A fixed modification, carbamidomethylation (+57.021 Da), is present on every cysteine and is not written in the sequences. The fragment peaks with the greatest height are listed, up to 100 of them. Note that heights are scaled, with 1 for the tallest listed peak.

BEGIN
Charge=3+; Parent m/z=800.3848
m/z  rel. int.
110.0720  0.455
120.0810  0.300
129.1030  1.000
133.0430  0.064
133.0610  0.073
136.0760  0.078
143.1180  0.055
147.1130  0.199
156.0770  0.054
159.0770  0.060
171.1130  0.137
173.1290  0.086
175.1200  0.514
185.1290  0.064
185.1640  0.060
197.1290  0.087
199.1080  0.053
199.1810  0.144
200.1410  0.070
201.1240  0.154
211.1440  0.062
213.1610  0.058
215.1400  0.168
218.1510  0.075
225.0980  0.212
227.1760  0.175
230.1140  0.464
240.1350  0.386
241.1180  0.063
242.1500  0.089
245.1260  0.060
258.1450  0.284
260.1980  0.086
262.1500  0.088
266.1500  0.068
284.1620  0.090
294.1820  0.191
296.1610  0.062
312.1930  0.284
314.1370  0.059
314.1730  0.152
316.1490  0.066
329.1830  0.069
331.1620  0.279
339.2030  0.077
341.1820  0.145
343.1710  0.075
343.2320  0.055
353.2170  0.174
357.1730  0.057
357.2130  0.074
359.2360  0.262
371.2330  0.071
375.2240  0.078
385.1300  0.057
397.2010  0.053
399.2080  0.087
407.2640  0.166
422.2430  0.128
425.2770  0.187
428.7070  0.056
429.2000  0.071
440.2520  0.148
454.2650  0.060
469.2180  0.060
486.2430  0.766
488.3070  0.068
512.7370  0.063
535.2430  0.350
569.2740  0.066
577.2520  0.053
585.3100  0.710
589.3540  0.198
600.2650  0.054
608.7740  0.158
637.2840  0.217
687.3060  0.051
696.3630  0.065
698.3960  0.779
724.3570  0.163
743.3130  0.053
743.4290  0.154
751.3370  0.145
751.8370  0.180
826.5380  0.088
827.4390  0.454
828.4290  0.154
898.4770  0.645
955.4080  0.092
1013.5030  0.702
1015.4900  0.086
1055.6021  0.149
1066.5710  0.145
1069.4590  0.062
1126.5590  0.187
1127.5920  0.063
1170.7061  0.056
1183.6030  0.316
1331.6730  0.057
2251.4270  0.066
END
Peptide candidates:
1) KEIESHCANFGLDAELVSHSR (prob. 0.99)
Modified residues: only the fixed ones; Elemental formula: C101H159N31O35S; Precursor mass error: -0.4 ppm; Share of listed intensity explained: 55%; From protein: Elongation factor 3 (NCU07922, Q7S9Z6); Residues: 885-905; Protein's organism: Neurospora crassa; Stretches of unproven order: K1-E2, E4-H6, C7-N9
Peak identities: [(175.1200, "y1"), (262.1500, "y2"), (399.2080, "y3"), (486.2430, "y4"), (585.3100, "y5"), (698.3960, "y6"), (827.4390, "y7"), (898.4770, "y8"), (1013.5030, "y9"), (1183.6030, "y11"), (258.1450, "b2"), (371.2330, "b3"), (724.3570, "b6"), (1069.4590, "b9"), (535.2430, "b9²⁺"), (608.7740, "b10²⁺"), (637.2840, "b11²⁺"), (751.3370, "b13²⁺"), (245.1260, "y2-NH3"), (469.2180, "y4-NH3"), (341.1820, "y6-NH3²⁺"), (240.1350, "b2-H2O"), (241.1180, "b2-NH3"), (353.2170, "b3-H2O"), (600.2650, "b10-NH3²⁺"), (343.2320, "a3"), (696.3630, "a6"), (143.1180, "int. GL-CO"), (171.1130, "int. GL"), (185.1640, "int. LV-CO"), (213.1610, "int. LV"), (225.0980, "int. SH"), (296.1610, "int. AEL-H2O"), (314.1730, "int. AEL"), (385.1300, "int. SHC"), (429.2000, "int. LDAE"), (110.0720, "H immonium"), (120.0810, "F immonium"), (133.0430, "C(cam) immonium"), (751.8370, "b13²⁺ M+1")]

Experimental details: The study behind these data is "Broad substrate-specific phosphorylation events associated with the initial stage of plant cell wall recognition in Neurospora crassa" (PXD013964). This sample is of Neurospora crassa origin. Recorded for this sample: strain: FGSC 2489; genotype: wild type; medium: Vogel's salts, pre-grown on 2% sucrose; treatment: D-galacturonic acid + L-rhamnose; dose: 1 mM each; time: 2 minute. The proteins had been digested by trypsin. What were the spectra measured on? Q Exactive.